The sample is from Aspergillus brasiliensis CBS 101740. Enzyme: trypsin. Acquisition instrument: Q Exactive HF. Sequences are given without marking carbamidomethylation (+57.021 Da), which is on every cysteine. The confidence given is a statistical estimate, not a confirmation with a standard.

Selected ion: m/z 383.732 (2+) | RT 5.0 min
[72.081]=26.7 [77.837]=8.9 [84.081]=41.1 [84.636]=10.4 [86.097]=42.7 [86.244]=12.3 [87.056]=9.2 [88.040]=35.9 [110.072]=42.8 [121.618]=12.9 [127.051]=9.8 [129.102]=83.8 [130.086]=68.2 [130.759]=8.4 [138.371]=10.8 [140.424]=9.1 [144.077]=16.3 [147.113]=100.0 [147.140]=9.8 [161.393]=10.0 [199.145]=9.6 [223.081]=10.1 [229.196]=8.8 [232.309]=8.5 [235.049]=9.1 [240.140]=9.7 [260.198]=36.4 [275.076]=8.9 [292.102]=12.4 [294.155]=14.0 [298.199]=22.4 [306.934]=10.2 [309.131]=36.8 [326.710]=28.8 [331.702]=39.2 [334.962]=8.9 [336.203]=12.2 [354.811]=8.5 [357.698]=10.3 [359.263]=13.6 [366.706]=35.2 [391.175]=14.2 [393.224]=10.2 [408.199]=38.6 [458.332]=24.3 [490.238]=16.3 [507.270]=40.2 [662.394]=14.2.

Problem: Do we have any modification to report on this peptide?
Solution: Modifications to report: none.

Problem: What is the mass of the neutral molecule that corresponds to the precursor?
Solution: 765.449 Da, calculated as (m/z − 1.00728) × 2.

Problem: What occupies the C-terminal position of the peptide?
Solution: Lysine (K).

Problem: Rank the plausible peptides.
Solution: NGHVVIK - confident

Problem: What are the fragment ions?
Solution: imm V at 72.08 | imm K-NH3 at 84.08 | imm L/I at 86.10 | a1 at 87.06 | imm H at 110.07 | y1-H2O at 129.10 | y1-NH3 at 130.09 | a2 at 144.08 | y1 at 147.11 | int. VV at 199.15 | y2 at 260.20 | b3-NH3 at 292.10 | int. GHV at 294.16 | y5++ at 298.20 | b3 at 309.13 | y6++ at 326.71 | int. HVV at 336.20 | y3 at 359.26 | b4-NH3 at 391.18 | int. GHVV at 393.22 | b4 at 408.20 | y4 at 458.33 | b5-NH3 at 490.24 | b5 at 507.27

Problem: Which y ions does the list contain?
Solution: y1, y2, y3, y4, y5 and y6.

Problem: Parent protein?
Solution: Eukaryotic translation initiation factor 5A (ASPBRDRAFT_40413, A0A1L9UUD4), residues 29 to 35.

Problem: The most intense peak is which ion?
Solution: m/z 147.113 = y1; the last residue (K), charge 1+.

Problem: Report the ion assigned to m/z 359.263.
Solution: m/z: 359.263 | Ion: y3 | Description: the last 3 residues (VIK), charge 1+